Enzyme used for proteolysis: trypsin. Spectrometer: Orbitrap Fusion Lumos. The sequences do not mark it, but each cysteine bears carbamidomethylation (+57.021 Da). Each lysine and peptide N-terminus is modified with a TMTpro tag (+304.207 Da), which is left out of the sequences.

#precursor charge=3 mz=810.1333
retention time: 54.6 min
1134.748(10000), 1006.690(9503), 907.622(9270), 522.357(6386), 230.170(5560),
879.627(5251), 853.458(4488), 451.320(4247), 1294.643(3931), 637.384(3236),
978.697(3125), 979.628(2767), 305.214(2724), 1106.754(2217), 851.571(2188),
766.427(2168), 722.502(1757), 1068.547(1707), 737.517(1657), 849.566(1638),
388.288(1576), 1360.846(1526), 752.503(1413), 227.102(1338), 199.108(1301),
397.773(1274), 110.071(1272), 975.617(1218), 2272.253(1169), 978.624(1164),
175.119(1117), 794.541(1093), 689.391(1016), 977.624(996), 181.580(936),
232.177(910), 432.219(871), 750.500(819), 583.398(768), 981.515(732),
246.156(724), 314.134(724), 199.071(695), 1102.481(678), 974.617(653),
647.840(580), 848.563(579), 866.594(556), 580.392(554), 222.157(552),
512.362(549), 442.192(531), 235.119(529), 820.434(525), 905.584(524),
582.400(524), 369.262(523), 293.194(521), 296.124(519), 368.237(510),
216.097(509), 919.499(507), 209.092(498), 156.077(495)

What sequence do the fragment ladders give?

Given a precursor m/z of 810.1333 and a charge of 3+, the neutral mass equals 2427.378 Da.

y fragments, read from the C-terminus, starting with one water and one proton (19.018):
y1 451.320: +432.302 = K(+304.21)
y2 522.357: +71.037 = A
y3 637.384: +115.027 = D
y4 766.427: +129.043 = E
y5 853.458: +87.031 = S
y6 981.515: +128.057 = Q
y7 1068.547: +87.032 = S
y9 1294.643: +226.096 = a gap that fits E + P (order open)
Mass difference, last y ion to MH+: 1133.74 = an unresolved gap

The b ions, taken from the N-terminus, build up from a proton (1.007):
b1 737.517: +736.510 = K(+304.21) with the terminal +304.21
b2 794.541: +57.024 = G
b3 907.622: +113.081 = L/I
b4 1006.690: +99.068 = V
b5 1134.748: +128.058 = Q
b7 1360.846: +226.098 = a gap that fits E + P (order open)

Together the steps give KGLVQ{226.098}SQSEDAK, with each open stretch written as its mass. L = Leu or Ile.

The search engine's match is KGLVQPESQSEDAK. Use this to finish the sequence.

226.098 = PE (calculated 226.095)
The whole peptide comes to 2427.379 Da, against 2427.378 measured.

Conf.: firm, 99%
Ion assignments: 199.108 [internal-PE-CO], 209.092 [internal-PE-H2O], 216.097 [internal-SQ], 227.102 [internal-PE], 296.124 [internal-PES-H2O], 305.214 [tag ion], 314.134 [internal-PES], 369.262 [b1^2], 397.773 [b2^2], 442.192 [internal-QPES], 451.320 [y1], 522.357 [y2], 637.384 [y3], 737.517 [b1], 766.427 [y4], 794.541 [b2], 853.458 [y5], 879.627 [a3], 907.622 [b3], 978.697 [a4], 981.515 [y6], 1006.690 [b4], 1068.547 [y7], 1106.754 [a5], 1134.748 [b5], 1294.643 [y9], 1360.846 [b7]